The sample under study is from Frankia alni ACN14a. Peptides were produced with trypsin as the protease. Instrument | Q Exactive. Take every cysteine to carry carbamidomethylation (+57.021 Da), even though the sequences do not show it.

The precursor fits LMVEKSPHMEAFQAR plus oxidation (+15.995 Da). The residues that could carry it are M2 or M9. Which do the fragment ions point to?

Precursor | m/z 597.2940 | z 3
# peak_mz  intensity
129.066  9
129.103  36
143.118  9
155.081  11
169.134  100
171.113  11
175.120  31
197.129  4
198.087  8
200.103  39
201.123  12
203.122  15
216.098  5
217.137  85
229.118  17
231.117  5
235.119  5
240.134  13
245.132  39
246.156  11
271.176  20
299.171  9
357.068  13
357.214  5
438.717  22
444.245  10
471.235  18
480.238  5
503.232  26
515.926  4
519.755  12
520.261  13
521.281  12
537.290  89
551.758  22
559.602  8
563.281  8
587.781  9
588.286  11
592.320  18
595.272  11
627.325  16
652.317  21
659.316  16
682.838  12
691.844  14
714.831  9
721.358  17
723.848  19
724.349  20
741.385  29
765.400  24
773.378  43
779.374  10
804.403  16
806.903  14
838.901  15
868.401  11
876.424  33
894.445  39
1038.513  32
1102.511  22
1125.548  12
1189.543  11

Localized to M9: LMVEKSPHM[Oxidation]EAFQAR. b2 at 245.132, y8^2+ at 503.232 and y13^2+ at 773.378 can be explained by M9 but not by M2.

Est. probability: 0.99
Identified fragments:
175.120 → y1
217.137 → a2
245.132 → b2
246.156 → y2
357.214 → VEK internal
444.245 → VEKS internal
471.235 → y8-64^2+
503.232 → y8^2+
521.281 → y4
551.758 → y9^2+
559.602 → y14^3+
592.320 → y5
595.272 → y10^2+
627.325 → y11-64^2+
659.316 → y11^2+
691.844 → y12-64^2+
714.831 → y12-18^2+
721.358 → y6
723.848 → y12^2+
724.349 → y12^2+ 13C
773.378 → y13^2+
804.403 → y7-64
806.903 → y14-64^2+
838.901 → y14^2+
868.401 → y7
1038.513 → y9-64
1102.511 → y9
1125.548 → y10-64
1189.543 → y10